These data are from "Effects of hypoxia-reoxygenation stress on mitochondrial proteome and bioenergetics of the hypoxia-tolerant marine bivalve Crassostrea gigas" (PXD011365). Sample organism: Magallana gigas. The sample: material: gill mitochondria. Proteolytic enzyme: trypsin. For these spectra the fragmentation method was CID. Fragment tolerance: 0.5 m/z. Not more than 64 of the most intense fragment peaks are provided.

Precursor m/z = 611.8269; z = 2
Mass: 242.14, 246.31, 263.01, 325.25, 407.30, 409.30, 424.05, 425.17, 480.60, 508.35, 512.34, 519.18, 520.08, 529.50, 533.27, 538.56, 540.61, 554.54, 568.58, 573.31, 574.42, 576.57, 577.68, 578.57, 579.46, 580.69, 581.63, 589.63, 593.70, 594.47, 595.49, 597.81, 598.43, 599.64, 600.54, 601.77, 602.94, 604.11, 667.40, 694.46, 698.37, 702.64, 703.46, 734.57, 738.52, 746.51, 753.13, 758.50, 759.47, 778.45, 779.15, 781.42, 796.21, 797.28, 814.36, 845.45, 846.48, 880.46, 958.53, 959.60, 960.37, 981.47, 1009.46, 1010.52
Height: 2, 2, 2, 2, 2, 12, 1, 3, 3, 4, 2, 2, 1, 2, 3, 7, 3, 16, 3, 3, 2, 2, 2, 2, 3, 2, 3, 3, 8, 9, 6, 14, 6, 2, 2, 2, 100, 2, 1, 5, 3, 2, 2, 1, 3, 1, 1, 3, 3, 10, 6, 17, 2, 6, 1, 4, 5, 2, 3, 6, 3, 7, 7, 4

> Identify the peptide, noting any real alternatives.
1. QLTVSDAVYAR	very strong

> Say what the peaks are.
y3 409.30, y4 508.35, y5 579.46, y6 694.46, y7 781.42, y8 880.46, y9 981.47, b3-H2O 325.25, b7-NH3 698.37, b9-H2O 959.60, precursor-H2O++ 602.94

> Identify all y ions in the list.
y3, y4, y5, y6, y7, y8 and y9.